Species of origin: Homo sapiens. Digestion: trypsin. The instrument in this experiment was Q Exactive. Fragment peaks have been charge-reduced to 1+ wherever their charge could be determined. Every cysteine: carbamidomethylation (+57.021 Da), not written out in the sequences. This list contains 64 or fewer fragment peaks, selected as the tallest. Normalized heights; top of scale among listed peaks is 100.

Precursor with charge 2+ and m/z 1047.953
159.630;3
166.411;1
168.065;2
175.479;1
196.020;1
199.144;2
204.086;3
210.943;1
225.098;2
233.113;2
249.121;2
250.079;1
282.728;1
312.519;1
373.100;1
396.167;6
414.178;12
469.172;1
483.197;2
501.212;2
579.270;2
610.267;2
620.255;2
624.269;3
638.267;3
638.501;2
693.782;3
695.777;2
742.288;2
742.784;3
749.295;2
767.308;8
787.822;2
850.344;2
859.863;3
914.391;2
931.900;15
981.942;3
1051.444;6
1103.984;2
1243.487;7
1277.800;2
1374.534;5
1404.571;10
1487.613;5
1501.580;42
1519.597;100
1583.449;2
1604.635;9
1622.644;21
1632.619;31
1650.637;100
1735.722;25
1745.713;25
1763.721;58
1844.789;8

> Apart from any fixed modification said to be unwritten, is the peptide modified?
The answer is no.

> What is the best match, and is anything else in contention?
- EFHSHEFHSHEDMLVVD (99%)

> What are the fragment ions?
| m/z | ion |
|---|---|
| 199.144 | int(VV) |
| 225.098 | int(HS) |
| 233.113 | y2 |
| 249.121 | a2 |
| 396.167 | b3-H2O |
| 414.178 | b3 |
| 483.197 | b4-H2O |
| 501.212 | b4 |
| 620.255 | b5-H2O |
| 638.267 | b5 |
| 693.782 | b11-H2O^2 |
| 749.295 | b6-H2O |
| 767.308 | b6 |
| 931.900 | b15^2 |
| 1051.444 | b8 |
| 1404.571 | b11 |
| 1501.580 | b12-H2O |
| 1519.597 | b12 |
| 1622.644 | a13 |
| 1632.619 | b13-H2O |
| 1650.637 | b13 |
| 1735.722 | a14 |
| 1745.713 | b14-H2O |
| 1763.721 | b14 |
| 1844.789 | b15-H2O |

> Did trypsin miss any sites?
The peptide contains none.

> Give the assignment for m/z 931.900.
The ion at m/z 931.900 is b15^2, corresponding to the first 15 residues (EFHSHEFHSHEDMLV), charge 2+.

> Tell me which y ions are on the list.
y2.

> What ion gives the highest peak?
The peak at m/z 1650.637 is the ion b13, which here means the first 13 residues (EFHSHEFHSHEDM), charge 1+.